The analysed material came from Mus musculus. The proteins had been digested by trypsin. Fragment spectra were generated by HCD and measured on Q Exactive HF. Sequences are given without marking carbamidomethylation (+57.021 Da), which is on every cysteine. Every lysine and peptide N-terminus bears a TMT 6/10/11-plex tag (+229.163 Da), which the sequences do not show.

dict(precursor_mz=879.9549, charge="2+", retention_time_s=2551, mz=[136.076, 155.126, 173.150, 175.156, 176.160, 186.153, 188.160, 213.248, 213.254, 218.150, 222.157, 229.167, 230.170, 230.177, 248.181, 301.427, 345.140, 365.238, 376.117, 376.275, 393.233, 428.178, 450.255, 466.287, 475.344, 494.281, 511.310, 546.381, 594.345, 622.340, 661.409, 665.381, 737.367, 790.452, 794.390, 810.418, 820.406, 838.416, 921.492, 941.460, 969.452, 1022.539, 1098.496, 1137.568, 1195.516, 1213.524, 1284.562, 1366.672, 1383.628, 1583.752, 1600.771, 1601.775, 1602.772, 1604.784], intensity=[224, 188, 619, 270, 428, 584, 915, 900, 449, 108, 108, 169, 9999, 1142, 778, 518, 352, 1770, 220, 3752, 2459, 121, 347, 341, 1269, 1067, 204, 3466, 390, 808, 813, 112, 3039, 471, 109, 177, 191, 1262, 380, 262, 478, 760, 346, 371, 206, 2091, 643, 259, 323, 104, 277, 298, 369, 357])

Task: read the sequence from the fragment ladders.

With m/z 879.9549 and charge 2+, the precursor has a neutral mass of 1757.895 Da.

y-ion ladder, read starting at the C-terminus, from H2O plus a proton (19.018):
y1 376.275: +357.257 = K(+229.16)
y2 475.344: +99.069 = V
y3 546.381: +71.037 = A
y4 661.409: +115.028 = D
y5 790.452: +129.043 = E
y6 921.492: +131.040 = M
y7 1022.539: +101.047 = T
y8 1137.568: +115.029 = D
y10 1366.672: +229.104 = a gap that fits Q + T (order open)
Delta (MH+ - last y): 392.23 = Y with the terminal +229.16

The b ions, taken from the N-terminus, build up from a proton (1.007):
b1 393.233: +392.226 = Y with the terminal +229.16
b2 494.281: +101.048 = T
b3 622.340: +128.059 = Q
b4 737.367: +115.027 = D
b5 838.416: +101.049 = T
b6 969.452: +131.036 = M
b7 1098.496: +129.044 = E
b8 1213.524: +115.028 = D
b9 1284.562: +71.038 = A
b10 1383.628: +99.066 = V
Beyond the last b ion, up to the whole peptide (MH+, less water): 357.26 = K(+229.16)

The peptide comes out as YTQDTMEDAVK, calculated mass 1757.891 Da.

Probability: 99%
Assignments:
whole tag 230.170
y1 376.275
y3 546.381
b4 737.367
b1 393.233
b8 1213.524
a1 365.238
y2 475.344
b5 838.416
b2 494.281
y4 661.409
b3 622.340
y7 1022.539
b9 1284.562
b6 969.452
y5 790.452
a3 594.345
y6 921.492
y8 1137.568
TQD internal 345.140
b7 1098.496
a2 466.287
b10 1383.628
a6 941.460
y10 1366.672
imm Y 136.076
MED internal 376.117
b8-H2O 1195.516
b5-H2O 820.406
a5 810.418